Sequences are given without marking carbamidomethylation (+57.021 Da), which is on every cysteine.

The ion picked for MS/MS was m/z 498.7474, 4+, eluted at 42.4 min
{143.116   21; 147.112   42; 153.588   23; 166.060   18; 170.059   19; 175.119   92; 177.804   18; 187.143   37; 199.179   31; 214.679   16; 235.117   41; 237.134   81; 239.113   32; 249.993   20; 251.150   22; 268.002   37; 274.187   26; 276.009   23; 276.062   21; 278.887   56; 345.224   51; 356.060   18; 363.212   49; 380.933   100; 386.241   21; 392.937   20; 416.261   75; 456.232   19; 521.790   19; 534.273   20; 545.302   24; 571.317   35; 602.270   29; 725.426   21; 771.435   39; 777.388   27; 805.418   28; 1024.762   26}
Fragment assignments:
y1 +R	175.12
y2 +V	274.19
y3 +A	345.22
y4 +A	416.26
y5 +E	545.30
y7 +PY	805.42
b2 +VH	237.13
Assignment: VHTSWVNPHEPYEAAVR (90%)
Mods: none
Formula: C90H130N26O26
Monoisotopic mass: 1990.9650 Da
Precursor error: -2.2 ppm
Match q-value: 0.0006
Protein match: Malto-oligosyltrehalose synthase (NITMOv2_3876, A0A0K2GH20)
Observed mass: 1990.960 Da
Stretches of unproven order: V1-H2, T3-E10, P11-Y12

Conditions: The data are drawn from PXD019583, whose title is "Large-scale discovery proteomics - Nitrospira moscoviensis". Sampled organism(s): Nitrospira moscoviensis. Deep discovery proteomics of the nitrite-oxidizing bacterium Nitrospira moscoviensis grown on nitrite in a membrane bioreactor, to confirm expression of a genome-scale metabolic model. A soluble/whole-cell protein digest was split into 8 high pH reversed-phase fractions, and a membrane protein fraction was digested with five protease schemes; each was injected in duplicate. Sample details: run type: fraction series; strain: M-1; genome: NZ_CP011801.1; material: cells; medium: NOB mineral salts medium with nitrite; setting: membrane bioreactor, steady state; extract: soluble protein fraction, high pH reversed-phase fractionated; fraction: high pH fraction 5. The sample was digested using trypsin. These spectra were measured on Q Exactive.